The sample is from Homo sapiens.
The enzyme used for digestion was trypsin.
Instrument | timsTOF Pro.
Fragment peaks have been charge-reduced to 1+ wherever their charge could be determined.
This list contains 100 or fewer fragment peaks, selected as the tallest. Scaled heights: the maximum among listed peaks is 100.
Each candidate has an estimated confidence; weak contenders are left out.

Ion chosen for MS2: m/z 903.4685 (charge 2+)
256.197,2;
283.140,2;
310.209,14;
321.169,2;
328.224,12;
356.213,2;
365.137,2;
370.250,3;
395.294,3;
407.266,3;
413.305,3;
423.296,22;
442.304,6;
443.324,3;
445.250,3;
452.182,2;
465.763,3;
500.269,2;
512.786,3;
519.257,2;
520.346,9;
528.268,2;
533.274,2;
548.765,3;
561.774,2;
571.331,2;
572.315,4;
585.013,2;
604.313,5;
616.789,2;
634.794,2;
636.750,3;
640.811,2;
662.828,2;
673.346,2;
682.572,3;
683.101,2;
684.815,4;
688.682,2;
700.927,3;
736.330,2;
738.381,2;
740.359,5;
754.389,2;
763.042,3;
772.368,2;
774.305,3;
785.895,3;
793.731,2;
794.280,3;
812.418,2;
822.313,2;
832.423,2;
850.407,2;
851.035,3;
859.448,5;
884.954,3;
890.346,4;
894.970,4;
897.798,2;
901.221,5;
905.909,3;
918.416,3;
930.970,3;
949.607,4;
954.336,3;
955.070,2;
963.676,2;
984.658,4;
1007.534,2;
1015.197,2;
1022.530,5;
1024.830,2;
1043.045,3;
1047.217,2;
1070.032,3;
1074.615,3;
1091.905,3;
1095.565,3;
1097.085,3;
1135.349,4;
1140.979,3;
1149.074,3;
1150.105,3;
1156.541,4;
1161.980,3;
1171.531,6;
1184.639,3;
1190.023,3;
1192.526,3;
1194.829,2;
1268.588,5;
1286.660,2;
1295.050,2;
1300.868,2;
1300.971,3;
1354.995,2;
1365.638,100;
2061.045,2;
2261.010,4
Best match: IITIPPFLAYGEDGDGK
Confidence: fairly confident, 90%
Formula: C84H128N18O26
Mass error: -1.3 ppm
Intensity explained: 36%
Protein: Peptidyl-prolyl cis-trans isomerase FKBP9 (FKBP9, O95302)
Peak labels:
1171.53: y11
1268.59: y12
634.79: y12²⁺
1365.64: y13
328.22: b3
423.30: b4-H2O
520.35: b5-H2O